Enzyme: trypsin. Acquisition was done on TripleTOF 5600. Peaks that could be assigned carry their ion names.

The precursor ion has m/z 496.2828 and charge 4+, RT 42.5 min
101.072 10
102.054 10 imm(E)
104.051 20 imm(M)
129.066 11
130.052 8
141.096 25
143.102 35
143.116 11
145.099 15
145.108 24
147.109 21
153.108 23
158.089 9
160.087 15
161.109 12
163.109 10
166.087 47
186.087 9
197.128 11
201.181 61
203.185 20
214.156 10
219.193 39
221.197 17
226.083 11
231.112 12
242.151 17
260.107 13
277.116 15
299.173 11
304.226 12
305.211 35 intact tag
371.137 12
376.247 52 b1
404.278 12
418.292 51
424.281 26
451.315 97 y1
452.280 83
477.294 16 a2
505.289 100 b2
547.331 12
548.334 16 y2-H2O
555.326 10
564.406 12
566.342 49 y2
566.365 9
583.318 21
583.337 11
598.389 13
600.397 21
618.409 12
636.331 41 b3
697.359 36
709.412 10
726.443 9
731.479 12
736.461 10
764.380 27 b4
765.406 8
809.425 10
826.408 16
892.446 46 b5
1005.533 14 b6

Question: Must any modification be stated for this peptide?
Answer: Yes, modified as follows: an iTRAQ 8-plex tag on the N-terminus and an iTRAQ 8-plex tag on K12.

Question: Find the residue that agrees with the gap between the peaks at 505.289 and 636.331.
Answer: The difference is 131.042, which corresponds to methionine (M), residue mass 131.040.

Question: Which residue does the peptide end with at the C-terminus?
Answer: K, lysine.

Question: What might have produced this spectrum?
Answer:
  [+304.2054]-AEMQQILQGLDK[+304.2054]: 99%